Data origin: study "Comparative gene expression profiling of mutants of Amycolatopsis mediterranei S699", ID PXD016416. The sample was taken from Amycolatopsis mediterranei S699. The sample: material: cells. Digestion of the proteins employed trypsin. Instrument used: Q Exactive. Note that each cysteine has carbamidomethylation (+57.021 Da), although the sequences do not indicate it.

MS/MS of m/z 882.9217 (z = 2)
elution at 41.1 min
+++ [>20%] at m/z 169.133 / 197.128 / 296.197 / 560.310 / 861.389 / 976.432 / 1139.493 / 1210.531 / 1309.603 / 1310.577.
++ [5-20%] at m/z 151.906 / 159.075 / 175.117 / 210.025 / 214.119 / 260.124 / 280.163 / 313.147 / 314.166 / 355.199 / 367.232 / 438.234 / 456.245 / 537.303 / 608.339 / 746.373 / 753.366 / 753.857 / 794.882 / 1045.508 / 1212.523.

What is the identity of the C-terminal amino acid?
Arginine (R)

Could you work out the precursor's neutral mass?
The expression (m/z − 1.00728) × 2 evaluates to 1763.829 Da.

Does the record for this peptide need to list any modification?
No reportable modification.

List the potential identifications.
TGTPVVAYDDADGSVAAR
Certainty: 99%
Alternative assignments: -

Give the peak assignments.
y12 = 1210.531; y11 = 1139.493; y13 = 1309.603; int(PV) = 197.128; y10 = 976.432; int(PVV) = 296.197; int(PV-CO) = 169.133; y6 = 560.310; y9 = 861.389; b6-H2O = 537.303; y8 = 746.373; b7-H2O = 608.339; b3 = 260.124; b5-H2O = 438.234; b5 = 456.245; int(PVVA) = 367.232; y15(2+) = 753.366; y16-H2O(2+) = 794.882; b2 = 159.075; y1 = 175.117; int(GTPV) = 355.199